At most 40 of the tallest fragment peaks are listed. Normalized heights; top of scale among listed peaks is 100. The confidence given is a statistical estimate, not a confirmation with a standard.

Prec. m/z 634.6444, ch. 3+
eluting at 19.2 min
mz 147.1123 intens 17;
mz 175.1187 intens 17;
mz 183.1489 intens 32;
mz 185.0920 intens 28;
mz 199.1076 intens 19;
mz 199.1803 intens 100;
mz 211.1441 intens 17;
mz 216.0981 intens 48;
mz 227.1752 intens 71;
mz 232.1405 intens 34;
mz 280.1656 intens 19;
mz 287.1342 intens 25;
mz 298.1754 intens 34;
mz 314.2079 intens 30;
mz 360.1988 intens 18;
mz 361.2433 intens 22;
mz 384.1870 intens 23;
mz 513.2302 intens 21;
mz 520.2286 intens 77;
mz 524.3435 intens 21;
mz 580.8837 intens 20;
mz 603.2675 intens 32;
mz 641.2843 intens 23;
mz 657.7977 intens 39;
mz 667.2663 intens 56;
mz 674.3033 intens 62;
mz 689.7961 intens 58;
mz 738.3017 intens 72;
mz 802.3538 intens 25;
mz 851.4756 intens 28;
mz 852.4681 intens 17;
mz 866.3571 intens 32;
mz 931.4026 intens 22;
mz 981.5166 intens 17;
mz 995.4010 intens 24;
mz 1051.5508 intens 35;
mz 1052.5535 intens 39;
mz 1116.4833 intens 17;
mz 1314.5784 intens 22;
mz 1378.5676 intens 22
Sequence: ILSPLPTGQEQAM[Oxidation]C[Carbamidomethyl]QGR, probability 99%
Modifications: oxidation on M13 and carbamidomethylation on C14 | Molecular formula: C78H132N24O27S2 | Monoisotopic mass: 1900.9135 Da | Precursor error: -1.1 ppm | Explained intensity: 78% | Backbone bonds with an ion: 11 of 16 | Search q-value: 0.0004 | Observed mass: 1900.911 Da
Marked peaks:
mz,ion
199.1803,a(2)+
520.2286,y(4)+
738.3017,y(6)+
227.1752,b(2)+
674.3033,y(6)-CH4SO+
689.7961,y(12)++
667.2663,y(5)+
657.7977,y(12)-CH4SO++
232.1405,y(2)+
298.1754,int LSP
183.1489,int PL-CO
866.3571,y(7)+
603.2675,y(5)-CH4SO+
314.2079,b(3)+
185.0920,int SP
287.1342,int TGQ
995.4010,y(8)+
384.1870,int PTGQ
641.2843,int PTGQEQ
1314.5784,y(12)-CH4SO+
931.4026,y(8)-CH4SO+
513.2302,int PTGQE
524.3435,b(5)+
199.1076,int PT
280.1656,int LSP-H2O
360.1988,y(3)+
1116.4833,y(10)-CH4SO+
211.1441,int PL
175.1187,y(1)+

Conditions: Digestion of the proteins employed trypsin. The fragmentation method was HCD, and the measurements were made on Q Exactive.